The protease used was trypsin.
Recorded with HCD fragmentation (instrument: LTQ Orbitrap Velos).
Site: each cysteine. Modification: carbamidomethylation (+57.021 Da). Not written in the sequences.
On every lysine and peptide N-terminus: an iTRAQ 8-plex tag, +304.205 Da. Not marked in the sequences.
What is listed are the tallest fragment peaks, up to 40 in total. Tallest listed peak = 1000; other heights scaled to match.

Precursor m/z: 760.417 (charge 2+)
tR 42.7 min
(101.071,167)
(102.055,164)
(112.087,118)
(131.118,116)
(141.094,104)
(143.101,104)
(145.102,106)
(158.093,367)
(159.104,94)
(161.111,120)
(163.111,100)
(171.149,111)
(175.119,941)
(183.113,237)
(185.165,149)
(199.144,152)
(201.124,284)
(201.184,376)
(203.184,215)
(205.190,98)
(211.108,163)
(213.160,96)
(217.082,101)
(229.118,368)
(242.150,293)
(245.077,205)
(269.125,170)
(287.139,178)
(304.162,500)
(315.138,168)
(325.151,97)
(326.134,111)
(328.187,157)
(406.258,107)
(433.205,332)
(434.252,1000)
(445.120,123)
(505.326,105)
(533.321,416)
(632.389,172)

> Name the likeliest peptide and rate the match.
* EVVLQVDEER - 0.99

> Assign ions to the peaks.
b1 434.25 | y1 175.12 | y2 304.16 | b2 533.32 | y1-17 158.09 | y3 433.21 | int LQ 242.15 | int DE 245.08 | y2-17 287.14 | b3 632.39 | Imm-Q 101.07 | Imm-E 102.06 | int VV 199.14 | int VL-28 185.17 | Imm-R-17 112.09 | int VV-28 171.15 | a1 406.26 | a2 505.33 | int DE-28 217.08 | int VL 213.16